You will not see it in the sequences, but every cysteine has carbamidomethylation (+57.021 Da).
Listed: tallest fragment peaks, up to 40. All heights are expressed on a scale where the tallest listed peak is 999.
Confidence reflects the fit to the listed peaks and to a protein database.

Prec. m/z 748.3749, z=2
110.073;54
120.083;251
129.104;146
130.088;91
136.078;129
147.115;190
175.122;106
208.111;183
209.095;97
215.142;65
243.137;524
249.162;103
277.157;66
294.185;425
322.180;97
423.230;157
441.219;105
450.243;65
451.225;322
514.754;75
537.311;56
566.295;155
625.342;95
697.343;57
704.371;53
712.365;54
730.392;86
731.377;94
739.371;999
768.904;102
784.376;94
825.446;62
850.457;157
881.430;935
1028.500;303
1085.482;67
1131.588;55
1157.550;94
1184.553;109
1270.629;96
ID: QPLEFPSCGSVFK, 0.99
Theoretical neutral mass: 1494.7177 Da
Precursor error: +11.7 ppm
Explained intensity: 79%
Protein's organism: Carnobacterium maltaromaticum
Observed mass: 1494.735 Da
Order not fixed by the main ion series: Q1-P2, G9-V11
Ions assigned:
147.115 → y1
294.185 → y2
537.311 → y5
697.343 → y6
784.376 → y7
881.430 → y8
441.219 → y8++
1028.500 → y9
514.754 → y9++
1157.550 → y10
1270.629 → y11
129.104 → y1-H2O
130.088 → y1-NH3
277.157 → y2-NH3
208.111 → b2-H2O
209.095 → b2-NH3
322.180 → b3-NH3
450.243 → b4-H2O
451.225 → b4-NH3
1085.482 → b10-H2O
1184.553 → b11-H2O
739.371 → prec-H2O++
215.142 → LE-CO internal
243.137 → LE internal
120.083 → imm F

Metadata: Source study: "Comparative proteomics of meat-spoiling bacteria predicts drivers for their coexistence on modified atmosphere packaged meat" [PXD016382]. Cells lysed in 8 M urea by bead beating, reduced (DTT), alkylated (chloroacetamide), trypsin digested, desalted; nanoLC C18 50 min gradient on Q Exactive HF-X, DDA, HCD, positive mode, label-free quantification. The digest was prepared with trypsin. Peptides were fragmented with HCD and the spectra were recorded on Q Exactive HF-X.